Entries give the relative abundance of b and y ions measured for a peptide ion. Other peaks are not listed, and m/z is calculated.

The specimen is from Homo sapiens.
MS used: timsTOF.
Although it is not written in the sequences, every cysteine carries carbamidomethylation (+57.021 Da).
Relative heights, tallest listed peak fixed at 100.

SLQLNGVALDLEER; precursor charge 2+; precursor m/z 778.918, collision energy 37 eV
442.266 = 100 b4+
613.330 = 50 b6+
1011.547 = 43 b10+
1115.569 = 32 y10+
1228.653 = 71 y11+
1253.674 = 76 b12+

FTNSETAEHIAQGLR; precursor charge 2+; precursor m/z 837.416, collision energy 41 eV
249.123 = 55 b2+
345.224 = 75 y3+
363.166 = 55 b3+
450.198 = 61 b4+
473.283 = 59 y4+
544.320 = 100 y5+
579.241 = 47 b5+
657.404 = 34 y6+
680.289 = 30 b6+
751.326 = 43 b7+
794.463 = 54 y7+
880.368 = 23 b8+
923.506 = 60 y8+
994.543 = 23 y9+
1017.427 = 33 b9+
1095.591 = 43 y10+
1130.511 = 22 b10+
1201.548 = 20 b11+
1224.633 = 35 y11+
1311.665 = 51 y12+
1329.607 = 25 b12+
1425.708 = 37 y13+
1499.713 = 25 b14+

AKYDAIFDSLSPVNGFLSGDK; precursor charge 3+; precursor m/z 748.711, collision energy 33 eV
406.193 = 42 y4+
478.230 = 29 b4+
506.243 = 47 b9++
517.269 = 100 y10++
519.277 = 26 y5+
549.267 = 17 b5+
560.785 = 44 y11++
562.785 = 42 b10++
606.301 = 41 b11++
654.827 = 26 b12++
662.351 = 30 b6+
666.346 = 55 y6+
704.361 = 37 b13++
723.367 = 65 y7+
809.419 = 27 b7+
837.410 = 24 y8+
848.433 = 25 y16++
924.446 = 22 b8+
936.479 = 23 y9+
1011.478 = 30 b9+
1033.531 = 42 y10+
1120.563 = 44 y11+
1124.562 = 32 b10+
1211.594 = 23 b11+

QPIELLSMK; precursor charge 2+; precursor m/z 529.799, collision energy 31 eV
278.153 = 100 y2+
339.203 = 35 b3+
365.185 = 82 y3+
478.269 = 74 y4+
591.353 = 65 y5+
694.413 = 44 b6+
720.396 = 79 y6+
781.445 = 28 b7+
833.480 = 51 y7+
912.486 = 21 b8+
930.533 = 41 y8+

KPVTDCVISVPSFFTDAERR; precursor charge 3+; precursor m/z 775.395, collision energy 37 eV
226.155 = 15 b2+
325.223 = 25 b3+
331.220 = 35 y2+
400.702 = 38 b7++
426.271 = 15 b4+
521.259 = 48 y8++
531.300 = 18 y4+
541.298 = 100 b5+
564.775 = 56 y9++
613.302 = 26 y10++
701.329 = 19 b6+
706.352 = 67 y12++
762.894 = 45 y13++
789.405 = 26 b14++
800.397 = 15 b7+
812.428 = 54 y14++
892.443 = 43 y15++
894.443 = 38 y7+
913.481 = 41 b8+
949.957 = 36 y16++
1000.481 = 54 y17++
1000.513 = 41 b9+
1041.511 = 49 y8+
1050.015 = 35 y18++
1075.533 = 34 b19++
1098.541 = 34 y19++
1099.582 = 23 b10+
1225.596 = 24 y10+

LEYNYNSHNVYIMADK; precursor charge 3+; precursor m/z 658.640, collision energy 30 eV
243.134 = 8 b2+
262.140 = 2 y2+
333.177 = 8 y3+
370.686 = 3 y6++
406.197 = 6 b3+
464.217 = 6 y4+
511.222 = 3 b8++
520.240 = 4 b4+
545.771 = 4 y9++
568.244 = 5 b9++
577.301 = 11 y5+
589.287 = 6 y10++
617.778 = 3 b10++
646.309 = 13 y11++
683.304 = 1 b5+
699.310 = 1 b11++
727.840 = 15 y12++
740.365 = 7 y6+
755.852 = 1 b12++
784.862 = 25 y13++
797.346 = 1 b6+
821.372 = 1 b13++
839.433 = 5 y7+
866.393 = 100 y14++
884.378 = 2 b7+
914.404 = 1 b15++
930.915 = 31 y15++
953.476 = 5 y8+
1021.437 = 1 b8+
1090.535 = 1 y9+
1135.480 = 1 b9+
1177.567 = 2 y10+
1234.549 = 1 b10+
1291.610 = 1 y11+
1397.612 = 1 b11+
1454.673 = 1 y12+
1510.696 = 1 b12+
1568.716 = 1 y13+

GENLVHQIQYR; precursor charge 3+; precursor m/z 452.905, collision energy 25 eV
301.114 = 33 b3+
325.666 = 56 b6++
338.182 = 69 y2+
422.725 = 60 y6++
466.241 = 32 y3+
472.259 = 58 y7++
528.801 = 40 y8++
579.325 = 100 y4+
585.823 = 79 y9++
650.326 = 34 b6+
650.344 = 28 y10++
707.383 = 60 y5+
778.384 = 37 b7+
844.442 = 64 y6+
943.511 = 32 y7+

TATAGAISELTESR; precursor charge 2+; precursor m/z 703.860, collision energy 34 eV
274.140 = 31 b3+
345.177 = 47 b4+
391.194 = 48 y3+
473.235 = 61 b6+
492.241 = 33 y4+
586.320 = 55 b7+
605.325 = 52 y5+
673.352 = 54 b8+
734.368 = 63 y6+
802.394 = 15 b9+
821.400 = 62 y7+
915.478 = 21 b10+
934.484 = 31 y8+
1005.521 = 35 y9+
1016.526 = 24 b11+
1062.543 = 100 y10+
1133.580 = 31 y11+
1234.627 = 29 y12+